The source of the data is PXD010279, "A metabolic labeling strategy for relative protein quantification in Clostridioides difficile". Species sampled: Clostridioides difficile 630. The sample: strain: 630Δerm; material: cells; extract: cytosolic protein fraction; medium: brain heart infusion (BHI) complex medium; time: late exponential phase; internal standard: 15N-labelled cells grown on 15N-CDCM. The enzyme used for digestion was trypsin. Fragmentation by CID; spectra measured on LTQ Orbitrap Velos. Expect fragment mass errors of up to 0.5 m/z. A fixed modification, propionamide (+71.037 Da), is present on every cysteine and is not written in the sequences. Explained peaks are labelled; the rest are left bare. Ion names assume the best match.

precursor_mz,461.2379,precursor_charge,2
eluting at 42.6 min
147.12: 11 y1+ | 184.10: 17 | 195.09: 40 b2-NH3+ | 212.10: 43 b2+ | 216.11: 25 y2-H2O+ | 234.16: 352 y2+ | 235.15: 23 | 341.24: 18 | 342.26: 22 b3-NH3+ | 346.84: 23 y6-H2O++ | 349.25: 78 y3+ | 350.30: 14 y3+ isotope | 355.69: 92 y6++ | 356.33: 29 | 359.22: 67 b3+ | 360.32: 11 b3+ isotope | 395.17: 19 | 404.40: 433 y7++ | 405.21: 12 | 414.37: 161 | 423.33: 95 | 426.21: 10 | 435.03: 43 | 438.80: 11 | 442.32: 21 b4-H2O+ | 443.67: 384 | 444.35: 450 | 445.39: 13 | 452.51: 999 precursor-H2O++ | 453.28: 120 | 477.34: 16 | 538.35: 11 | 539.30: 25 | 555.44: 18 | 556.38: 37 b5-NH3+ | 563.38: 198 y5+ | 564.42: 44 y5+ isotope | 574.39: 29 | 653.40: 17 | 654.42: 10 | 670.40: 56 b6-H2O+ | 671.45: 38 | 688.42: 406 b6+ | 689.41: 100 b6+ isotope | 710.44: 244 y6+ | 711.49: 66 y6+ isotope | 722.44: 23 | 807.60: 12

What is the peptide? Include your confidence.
{"NPFTLDSK": "99%"}

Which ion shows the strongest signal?
m/z 452.51 is identified as precursor-H2O++, representing the whole peptide after loss of water.

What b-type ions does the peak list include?
b2, b3 and b6.